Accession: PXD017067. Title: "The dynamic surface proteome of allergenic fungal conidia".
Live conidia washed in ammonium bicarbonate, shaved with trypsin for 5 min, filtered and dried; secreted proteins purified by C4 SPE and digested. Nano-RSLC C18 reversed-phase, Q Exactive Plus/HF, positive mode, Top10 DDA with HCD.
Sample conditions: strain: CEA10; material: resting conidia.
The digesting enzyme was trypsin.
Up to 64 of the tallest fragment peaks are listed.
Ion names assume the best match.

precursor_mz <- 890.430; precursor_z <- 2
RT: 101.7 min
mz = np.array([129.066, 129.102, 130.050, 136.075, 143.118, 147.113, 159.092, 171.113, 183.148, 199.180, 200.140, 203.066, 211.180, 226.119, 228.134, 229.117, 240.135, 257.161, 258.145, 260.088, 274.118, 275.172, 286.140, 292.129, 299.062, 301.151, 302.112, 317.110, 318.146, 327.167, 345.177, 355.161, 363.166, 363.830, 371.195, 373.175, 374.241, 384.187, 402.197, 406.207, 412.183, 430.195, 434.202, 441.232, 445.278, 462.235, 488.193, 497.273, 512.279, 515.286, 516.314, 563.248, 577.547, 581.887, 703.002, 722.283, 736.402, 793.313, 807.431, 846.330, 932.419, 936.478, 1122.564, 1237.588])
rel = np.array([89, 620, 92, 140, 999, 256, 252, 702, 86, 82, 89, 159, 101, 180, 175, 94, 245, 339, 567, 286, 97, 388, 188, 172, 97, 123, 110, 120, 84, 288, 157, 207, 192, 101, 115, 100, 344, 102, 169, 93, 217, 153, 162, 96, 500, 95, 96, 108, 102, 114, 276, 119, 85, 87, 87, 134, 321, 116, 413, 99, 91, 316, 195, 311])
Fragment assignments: 147.113 y1 | 275.172 y2 | 374.241 y3 | 445.278 y4 | 516.314 y5 | 736.402 y7 | 807.431 y8 | 936.478 y9 | 1122.564 y10 | 1237.588 y11 | 171.113 b2 | 258.145 b3 | 373.175 b4 | 430.195 b5 | 129.102 y1-H2O | 257.161 y2-H2O | 240.135 b3-H2O | 355.161 b4-H2O | 412.183 b5-H2O | 143.118 a2 | 345.177 a4 | 402.197 a5 | 129.066 internal-AG | 200.140 internal-VQ-CO | 203.066 internal-SD | 228.134 internal-VQ | 229.117 internal-ID | 260.088 internal-SDG | 274.118 internal-DW-CO | 286.140 internal-DGI | 292.129 internal-AGY | 302.112 internal-DW | 363.166 internal-AGYA | 136.075 immonium Y | 159.092 immonium W
Ranked matches:
1. GISDGIDWEAGYAAVQK (0.99)
Modifications: none; Chemical formula: C79H118N20O27; Share of listed intensity explained: 75%; Protein match: Alpha-1,2-mannosidase family protein, putative (AFUA_1G10790, Q4WT26); Observed mass: 1778.845 Da; Residues the ladder does not order: G1-I2, G11-Y12